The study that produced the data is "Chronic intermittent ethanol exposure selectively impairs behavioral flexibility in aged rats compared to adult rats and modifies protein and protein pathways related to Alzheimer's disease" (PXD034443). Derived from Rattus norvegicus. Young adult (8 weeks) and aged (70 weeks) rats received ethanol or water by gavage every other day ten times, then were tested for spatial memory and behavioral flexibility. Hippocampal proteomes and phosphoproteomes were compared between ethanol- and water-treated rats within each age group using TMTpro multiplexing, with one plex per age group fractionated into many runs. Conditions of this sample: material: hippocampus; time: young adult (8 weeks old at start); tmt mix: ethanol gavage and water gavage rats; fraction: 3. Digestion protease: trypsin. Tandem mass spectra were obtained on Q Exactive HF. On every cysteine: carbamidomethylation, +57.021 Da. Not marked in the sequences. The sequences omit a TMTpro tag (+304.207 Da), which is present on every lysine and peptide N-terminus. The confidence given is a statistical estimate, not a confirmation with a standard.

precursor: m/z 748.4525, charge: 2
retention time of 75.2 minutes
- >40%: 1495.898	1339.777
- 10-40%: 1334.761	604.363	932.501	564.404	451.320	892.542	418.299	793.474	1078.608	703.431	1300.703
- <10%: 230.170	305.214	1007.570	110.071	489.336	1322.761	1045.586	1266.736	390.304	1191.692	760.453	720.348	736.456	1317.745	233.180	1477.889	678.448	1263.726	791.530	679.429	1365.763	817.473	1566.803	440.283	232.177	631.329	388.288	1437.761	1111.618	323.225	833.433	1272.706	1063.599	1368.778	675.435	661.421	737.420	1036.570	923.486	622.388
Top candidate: LADVGGDLK
Conf.: confident, 99%
Formula: C54[13C]14H116N12[15N]4O20; Calculated mass: 1494.8903 Da; Matched intensity: 59%; Cleavages seen: 8 of 8; Protein match: Synergin gamma (Synrg, Q9JKC9); Residues: 932-940; Measured neutral mass: 1494.890 Da; Residues whose order the peaks leave open: none
Labelled peaks:
| m/z | ion |
|---|---|
| 1495.898 | precursor |
| 604.363 | b3 |
| 932.501 | b7 |
| 564.404 | y2 |
| 451.320 | y1 |
| 892.542 | y6 |
| 418.299 | b1 |
| 793.474 | y5 |
| 1078.608 | y8 |
| 703.431 | b4 |
| 305.214 | whole tag |
| 1007.570 | y7 |
| 489.336 | b2 |
| 1045.586 | b8 |
| 390.304 | a1 |
| 760.453 | b5 |
| 736.456 | y4 |
| 679.429 | y3 |
| 817.473 | b6 |
| 675.435 | a4 |
| 661.421 | y3-H2O |